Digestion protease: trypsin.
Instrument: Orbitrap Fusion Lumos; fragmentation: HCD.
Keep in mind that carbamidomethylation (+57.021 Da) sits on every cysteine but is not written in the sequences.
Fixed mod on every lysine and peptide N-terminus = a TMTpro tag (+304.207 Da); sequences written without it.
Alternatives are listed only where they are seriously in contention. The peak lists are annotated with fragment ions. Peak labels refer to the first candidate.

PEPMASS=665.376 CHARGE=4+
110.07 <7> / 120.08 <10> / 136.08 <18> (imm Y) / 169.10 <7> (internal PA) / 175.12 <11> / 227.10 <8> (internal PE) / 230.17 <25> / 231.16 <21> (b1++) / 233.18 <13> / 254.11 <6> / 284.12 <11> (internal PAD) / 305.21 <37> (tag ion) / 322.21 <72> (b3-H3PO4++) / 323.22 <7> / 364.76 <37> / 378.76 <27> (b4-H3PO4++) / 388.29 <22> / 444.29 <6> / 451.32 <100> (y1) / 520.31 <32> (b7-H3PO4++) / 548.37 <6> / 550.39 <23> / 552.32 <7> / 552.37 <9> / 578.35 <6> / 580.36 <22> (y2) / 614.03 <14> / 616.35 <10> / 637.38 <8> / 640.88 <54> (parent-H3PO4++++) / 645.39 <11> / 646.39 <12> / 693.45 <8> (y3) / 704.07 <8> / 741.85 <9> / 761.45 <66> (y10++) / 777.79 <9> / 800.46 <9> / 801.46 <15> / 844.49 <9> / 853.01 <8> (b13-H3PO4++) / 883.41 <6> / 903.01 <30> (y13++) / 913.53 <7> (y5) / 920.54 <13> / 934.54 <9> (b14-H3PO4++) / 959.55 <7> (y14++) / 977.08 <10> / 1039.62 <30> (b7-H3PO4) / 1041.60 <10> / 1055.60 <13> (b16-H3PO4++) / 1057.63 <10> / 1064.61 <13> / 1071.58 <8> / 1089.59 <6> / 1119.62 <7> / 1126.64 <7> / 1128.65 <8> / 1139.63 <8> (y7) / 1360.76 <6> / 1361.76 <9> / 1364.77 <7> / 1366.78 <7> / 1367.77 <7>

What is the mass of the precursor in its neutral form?
2657.475 Da. Working: subtract the proton mass 1.00728 from the m/z, then multiply by 4.

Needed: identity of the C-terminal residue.
That is lysine (K).

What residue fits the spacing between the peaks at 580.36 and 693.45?
The interval measures 113.09 and matches leucine or isoleucine (L/I), residue mass 113.08.

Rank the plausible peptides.
RLS[Phospho]LPADIRLPEGYLEK
Certainty: 0.99
Runners-up: none

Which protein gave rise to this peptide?
Cyclin-dependent kinase 16 (CDK16, Q00536), residues 117 to 133.

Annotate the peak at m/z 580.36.
The peak at m/z 580.36 is assigned to y2, which represents the last 2 residues (EK), charge 1+.

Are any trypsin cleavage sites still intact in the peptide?
The chain stayed uncut after R1 and R9, which makes 2.

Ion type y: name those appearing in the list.
y1, y2, y3, y5, y7, y10, y13 and y14.